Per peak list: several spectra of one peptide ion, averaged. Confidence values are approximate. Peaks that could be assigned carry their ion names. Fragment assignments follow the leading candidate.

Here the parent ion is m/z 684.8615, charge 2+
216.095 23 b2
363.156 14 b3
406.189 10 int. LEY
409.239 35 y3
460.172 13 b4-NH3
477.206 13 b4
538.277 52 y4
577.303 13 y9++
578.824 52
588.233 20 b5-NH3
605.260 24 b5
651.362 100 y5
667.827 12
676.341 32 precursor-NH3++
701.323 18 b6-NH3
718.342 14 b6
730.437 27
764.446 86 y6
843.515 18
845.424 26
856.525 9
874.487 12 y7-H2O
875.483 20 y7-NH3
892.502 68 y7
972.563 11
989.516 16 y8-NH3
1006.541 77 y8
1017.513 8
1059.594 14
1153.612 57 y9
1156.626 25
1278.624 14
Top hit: TNFNQILEYVK
Reliability: 99%
Modified residues: none; Molecular formula: C63H97N15O19; Matched intensity: 77%; Residues the ladder does not order: T1-N2, Y9-K11

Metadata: The material is from Zea mays. Ion dissociation was performed by CID.